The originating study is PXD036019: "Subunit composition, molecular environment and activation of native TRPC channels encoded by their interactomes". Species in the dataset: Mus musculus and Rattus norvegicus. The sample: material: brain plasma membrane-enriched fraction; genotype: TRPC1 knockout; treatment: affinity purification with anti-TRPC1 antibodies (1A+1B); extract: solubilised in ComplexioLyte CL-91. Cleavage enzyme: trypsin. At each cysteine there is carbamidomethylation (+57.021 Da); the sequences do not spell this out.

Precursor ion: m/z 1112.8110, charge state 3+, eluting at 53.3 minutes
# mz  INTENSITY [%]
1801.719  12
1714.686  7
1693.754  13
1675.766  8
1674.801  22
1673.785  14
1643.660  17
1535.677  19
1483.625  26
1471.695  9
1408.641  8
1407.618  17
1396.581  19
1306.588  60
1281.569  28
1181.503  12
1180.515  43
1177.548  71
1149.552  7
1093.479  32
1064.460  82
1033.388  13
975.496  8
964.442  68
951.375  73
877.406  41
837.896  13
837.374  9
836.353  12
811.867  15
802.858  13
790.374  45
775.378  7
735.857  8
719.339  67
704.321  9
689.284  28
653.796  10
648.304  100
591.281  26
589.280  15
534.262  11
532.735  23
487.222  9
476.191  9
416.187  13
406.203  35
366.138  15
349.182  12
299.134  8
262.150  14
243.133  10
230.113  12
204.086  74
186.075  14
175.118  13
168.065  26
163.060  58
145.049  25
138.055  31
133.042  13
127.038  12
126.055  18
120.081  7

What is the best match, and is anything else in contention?
RGSDASDFDLLETQSACSDTSESSAAGGQGSSR
Reliability: 99%

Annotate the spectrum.
175.118 [y1], 262.150 [y2], 349.182 [y3], 406.203 [y4], 534.262 [y5], 591.281 [y6], 648.304 [y7], 719.339 [y8], 790.374 [y9], 877.406 [y10], 964.442 [y11], 1093.479 [y12], 1180.515 [y13], 1281.569 [y14], 1396.581 [y15], 1483.625 [y16], 1643.660 [y17], 1714.686 [y18], 1801.719 [y19], 416.187 [b4], 487.222 [b5], 689.284 [b7], 836.353 [b8], 951.375 [b9], 476.191 [b9 2+], 1064.460 [b10], 532.735 [b10 2+], 1177.548 [b11], 589.280 [b11 2+], 1306.588 [b12], 653.796 [b12 2+], 1407.618 [b13], 704.321 [b13 2+], 1535.677 [b14], 811.867 [b15 2+], 1693.754 [b16], 802.858 [b15-H2O 2+], 1675.766 [b16-H2O], 1149.552 [a11], 230.113 [int. TQ], 243.133 [int. LE], 120.081 [imm F], 133.042 [imm C(cam)], 1181.503 [y13 isotope], 1408.641 [b13 isotope]

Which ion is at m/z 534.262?
m/z 534.262 is due to y5, that is, the last 5 residues (QGSSR), charge 1+.

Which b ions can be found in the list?
b4, b5, b7, b8, b9, b10, b11, b12, b13, b14, b15 and b16.

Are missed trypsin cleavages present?
The count is 1, after R1.